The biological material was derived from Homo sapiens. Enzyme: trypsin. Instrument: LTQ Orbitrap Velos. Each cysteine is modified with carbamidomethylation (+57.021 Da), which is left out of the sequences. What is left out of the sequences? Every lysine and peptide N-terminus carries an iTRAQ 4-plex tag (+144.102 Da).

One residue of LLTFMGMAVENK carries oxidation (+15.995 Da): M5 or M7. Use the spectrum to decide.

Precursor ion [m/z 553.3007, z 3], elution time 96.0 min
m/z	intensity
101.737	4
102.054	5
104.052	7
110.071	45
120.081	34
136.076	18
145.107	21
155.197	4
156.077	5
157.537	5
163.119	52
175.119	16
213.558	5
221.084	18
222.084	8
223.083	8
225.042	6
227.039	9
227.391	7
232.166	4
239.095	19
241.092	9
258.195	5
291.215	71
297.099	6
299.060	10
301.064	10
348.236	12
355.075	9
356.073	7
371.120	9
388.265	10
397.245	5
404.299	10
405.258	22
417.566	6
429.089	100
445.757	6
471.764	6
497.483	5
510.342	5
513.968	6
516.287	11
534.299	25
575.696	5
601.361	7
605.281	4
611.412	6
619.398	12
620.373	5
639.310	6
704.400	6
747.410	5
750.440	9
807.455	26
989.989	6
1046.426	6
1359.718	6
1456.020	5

The modified site is M7, giving LLTFMGM[Oxidation]AVENK. Agreement with b5 at 750.440 and b6 at 807.455 is found for M7 but not for M5.

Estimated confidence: 0.99
Explained peaks: 291.215: y1 | 120.081: immonium F | 807.455: b6 | 534.299: y3 | 405.258: y2 | 619.398: b4 | 516.287: y3-H2O | 750.440: b5 | 104.052: immonium M | 704.400: y5 | 102.054: immonium E | 258.195: b1